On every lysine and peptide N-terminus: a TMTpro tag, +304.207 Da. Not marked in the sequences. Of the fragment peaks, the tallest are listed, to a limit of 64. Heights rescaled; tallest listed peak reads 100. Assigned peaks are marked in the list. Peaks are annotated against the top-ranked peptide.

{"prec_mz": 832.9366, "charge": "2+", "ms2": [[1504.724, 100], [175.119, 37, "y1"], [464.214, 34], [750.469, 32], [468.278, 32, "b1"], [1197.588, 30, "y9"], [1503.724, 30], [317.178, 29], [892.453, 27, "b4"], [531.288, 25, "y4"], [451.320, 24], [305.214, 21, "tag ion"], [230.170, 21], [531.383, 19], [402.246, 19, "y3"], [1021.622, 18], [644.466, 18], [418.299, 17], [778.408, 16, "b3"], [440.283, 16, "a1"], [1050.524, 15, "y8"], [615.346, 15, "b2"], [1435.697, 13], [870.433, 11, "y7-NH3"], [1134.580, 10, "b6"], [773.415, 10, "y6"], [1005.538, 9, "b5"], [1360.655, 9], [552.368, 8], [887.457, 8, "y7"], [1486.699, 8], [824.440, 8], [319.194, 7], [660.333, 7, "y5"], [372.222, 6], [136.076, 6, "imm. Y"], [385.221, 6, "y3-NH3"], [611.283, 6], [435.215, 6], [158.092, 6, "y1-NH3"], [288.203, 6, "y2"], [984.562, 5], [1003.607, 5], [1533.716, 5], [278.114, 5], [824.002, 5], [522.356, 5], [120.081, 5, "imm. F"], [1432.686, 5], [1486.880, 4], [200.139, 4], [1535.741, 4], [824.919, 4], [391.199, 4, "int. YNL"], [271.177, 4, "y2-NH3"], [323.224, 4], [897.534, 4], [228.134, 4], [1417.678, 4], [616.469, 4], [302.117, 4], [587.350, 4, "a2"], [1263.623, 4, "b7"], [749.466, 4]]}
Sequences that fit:
1. YFYNLEENLR (0.99)
Modifications: only the fixed ones
Chemical formula: C71[13C]7H114N16[15N]2O22
Cleavages seen: 9 of 9
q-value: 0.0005
Observed mass: 1663.859 Da
Order not fixed by the main ion series: none

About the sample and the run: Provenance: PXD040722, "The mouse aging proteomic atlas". The biological material was derived from Mus musculus. Recorded for this sample: strain: C57BL/6J; genotype: wild type; mixed in run: ages 6, 15, 24 and 30 months. Proteolytic enzyme: trypsin. The data come from Orbitrap Fusion Lumos.